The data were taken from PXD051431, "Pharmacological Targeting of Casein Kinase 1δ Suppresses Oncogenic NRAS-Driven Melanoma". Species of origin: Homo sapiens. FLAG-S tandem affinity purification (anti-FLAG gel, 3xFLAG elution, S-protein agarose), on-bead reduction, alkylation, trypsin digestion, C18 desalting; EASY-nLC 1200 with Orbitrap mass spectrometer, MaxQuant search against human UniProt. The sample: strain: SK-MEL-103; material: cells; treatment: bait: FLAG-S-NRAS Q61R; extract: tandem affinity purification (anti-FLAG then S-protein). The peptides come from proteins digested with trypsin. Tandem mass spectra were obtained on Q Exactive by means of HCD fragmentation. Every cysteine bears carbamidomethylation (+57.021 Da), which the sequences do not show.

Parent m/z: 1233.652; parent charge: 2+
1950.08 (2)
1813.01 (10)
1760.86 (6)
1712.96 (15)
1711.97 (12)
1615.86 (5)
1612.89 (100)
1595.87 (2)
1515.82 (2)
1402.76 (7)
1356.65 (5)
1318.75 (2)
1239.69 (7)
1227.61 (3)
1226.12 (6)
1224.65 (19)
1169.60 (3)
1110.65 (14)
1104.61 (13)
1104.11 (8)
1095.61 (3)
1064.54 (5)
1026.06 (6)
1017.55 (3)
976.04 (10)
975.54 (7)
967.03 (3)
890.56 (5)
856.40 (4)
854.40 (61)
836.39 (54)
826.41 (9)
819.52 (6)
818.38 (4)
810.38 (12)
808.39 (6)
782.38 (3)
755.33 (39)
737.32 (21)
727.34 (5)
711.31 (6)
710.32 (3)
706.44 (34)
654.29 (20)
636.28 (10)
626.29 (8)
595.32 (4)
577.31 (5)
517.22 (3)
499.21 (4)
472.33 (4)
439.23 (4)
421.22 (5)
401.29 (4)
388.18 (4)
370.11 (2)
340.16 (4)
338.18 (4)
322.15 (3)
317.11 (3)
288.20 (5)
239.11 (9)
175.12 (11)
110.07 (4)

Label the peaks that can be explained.
1612.89 y14; 854.40 b9; 836.39 b9-H2O; 755.33 b8; 706.44 y6; 737.32 b8-H2O; 654.29 b7; 1224.65 precursor-H2O++; 1712.96 y15 isotope; 1110.65 y10; 1104.61 y20++ isotope; 1711.97 y15; 175.12 y1; 636.28 b7-H2O; 1813.01 y16; 976.04 y17++ isotope; 826.41 a9; 239.11 int TH; 1104.11 y20++; 626.29 a7; 1402.76 y12; 975.54 y17++; 1239.69 y11; 1760.86 b17; 1026.06 y18++; 819.52 y7; 1064.54 b11; 288.20 y2; 727.34 a8; 1356.65 b13; 890.56 y8; 401.29 y3; 110.07 H immonium; 338.18 int VTH; 499.21 b6-H2O; 472.33 y4; 439.23 int VTHT; 340.16 int THT; 322.15 int THT-H2O; 517.22 b6; 967.03 y17-NH3++; 1095.61 y20-NH3++; 1017.55 y18-NH3++; 1227.61 b12; 317.11 b4; 1950.08 y17; 1595.87 y14-NH3; 1515.82 y13

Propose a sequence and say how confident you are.
  SGDGVTHTVPIYEGYALPHAILR, 99%

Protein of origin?
Actin, cytoplasmic 2 (ACTG1, P63261), residues 155 to 177; number of other genes with the same peptide: 1.

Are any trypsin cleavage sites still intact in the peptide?
Zero.

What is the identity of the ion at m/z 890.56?
m/z: 890.56 | Ion: y8 | Description: the last 8 residues (ALPHAILR), charge 1+